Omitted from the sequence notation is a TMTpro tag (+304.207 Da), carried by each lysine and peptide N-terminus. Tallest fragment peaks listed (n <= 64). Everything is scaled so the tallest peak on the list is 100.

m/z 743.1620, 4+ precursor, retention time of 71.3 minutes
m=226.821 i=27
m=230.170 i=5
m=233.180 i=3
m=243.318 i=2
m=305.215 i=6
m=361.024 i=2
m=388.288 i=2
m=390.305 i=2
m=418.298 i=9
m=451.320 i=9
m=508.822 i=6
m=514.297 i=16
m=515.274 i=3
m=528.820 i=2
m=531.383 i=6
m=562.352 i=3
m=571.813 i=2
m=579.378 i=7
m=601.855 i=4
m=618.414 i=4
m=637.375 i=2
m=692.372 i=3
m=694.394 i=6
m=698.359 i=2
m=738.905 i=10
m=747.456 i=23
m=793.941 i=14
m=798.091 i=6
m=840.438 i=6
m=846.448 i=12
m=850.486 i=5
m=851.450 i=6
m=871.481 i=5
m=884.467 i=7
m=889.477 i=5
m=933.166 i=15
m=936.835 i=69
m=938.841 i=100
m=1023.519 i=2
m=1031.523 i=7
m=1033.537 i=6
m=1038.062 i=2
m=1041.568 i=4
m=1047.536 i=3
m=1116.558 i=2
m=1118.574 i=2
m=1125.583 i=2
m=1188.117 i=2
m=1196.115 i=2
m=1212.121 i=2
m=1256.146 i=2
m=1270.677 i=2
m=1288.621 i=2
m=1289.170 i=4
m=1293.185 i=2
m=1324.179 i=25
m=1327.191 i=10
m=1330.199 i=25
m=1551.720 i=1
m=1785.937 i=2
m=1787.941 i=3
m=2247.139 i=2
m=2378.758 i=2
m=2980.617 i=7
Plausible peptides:
#1 IISELRGEANAQLQDRYEQK (prob. 99%)
PTMs: only the fixed ones | Mass error: -1.3 ppm | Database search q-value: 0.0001 | Source protein: YicC family protein (Bd1567, Q6MMQ8) | Observed mass: 2968.619 Da
Assignments: 747.456: b(4), 514.297: y(5)++, 793.941: b(12)++, 738.905: p-NH3++++, 418.298: b(1), 451.320: y(1), 579.378: y(2), 884.467: y(12)++, 305.215: tag ion, 508.822: b(6)++, 694.394: b(10)++, 851.450: y(19)+++, 840.438: b(19)+++, 531.383: b(2), 871.481: y(4), 850.486: b(13)++, 618.414: b(3), 601.855: b(8)++, 1041.568: b(16)-NH3++, 562.352: y(2)-NH3, 692.372: y(8)++, 528.820: b(7)-NH3++, 1125.583: y(6)-NH3, 390.305: a(1), 1270.677: y(7), 571.813: y(6)++, 637.375: b(9)++

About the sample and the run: This sample is of Bdellovibrio bacteriovorus HD100 origin. The sample: strain: HD100 and K-12 MG1655; material: cell pellet; genotype: wild type; medium: Ca/HEPES buffer. The sample was digested using trypsin. Spectra from Orbitrap Fusion Lumos.